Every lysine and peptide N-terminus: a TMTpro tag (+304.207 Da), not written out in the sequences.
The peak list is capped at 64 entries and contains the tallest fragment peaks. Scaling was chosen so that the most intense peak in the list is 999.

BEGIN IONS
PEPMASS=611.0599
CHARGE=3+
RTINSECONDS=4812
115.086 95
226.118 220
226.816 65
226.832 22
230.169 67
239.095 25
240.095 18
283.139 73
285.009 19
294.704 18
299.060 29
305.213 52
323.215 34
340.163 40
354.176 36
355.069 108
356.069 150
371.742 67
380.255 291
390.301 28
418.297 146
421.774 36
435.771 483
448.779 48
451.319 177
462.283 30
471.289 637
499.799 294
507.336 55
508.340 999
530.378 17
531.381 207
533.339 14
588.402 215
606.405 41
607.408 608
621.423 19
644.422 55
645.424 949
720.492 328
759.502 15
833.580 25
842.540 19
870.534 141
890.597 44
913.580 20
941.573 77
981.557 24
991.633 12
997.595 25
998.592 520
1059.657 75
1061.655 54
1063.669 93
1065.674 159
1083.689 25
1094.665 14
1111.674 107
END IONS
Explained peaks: 226.12 -> internal PQ, 283.14 -> internal GPQ, 305.21 -> whole tag, 340.16 -> internal GGPQ, 354.18 -> internal GPQA, 390.30 -> a1, 418.30 -> b1, 451.32 -> y1, 508.34 -> y2, 531.38 -> b2, 588.40 -> b3, 607.41 -> y3, 645.42 -> b4, 720.49 -> y4, 833.58 -> y5, 842.54 -> a6, 870.53 -> b6, 890.60 -> y6, 913.58 -> a7, 941.57 -> b7, 981.56 -> b8-NH3, 998.59 -> b8, 1083.69 -> a9, 1111.67 -> b9
Suggested sequence: LLGGPQAGIIVGK
Posterior probability: 99%
Monoisotopic mass: 1830.1588 Da
Intensity explained: 61%
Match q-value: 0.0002
Residues the ladder does not order: P5-Q6

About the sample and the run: Enzyme: trypsin. The experiment used Orbitrap Fusion Lumos as its mass spectrometer.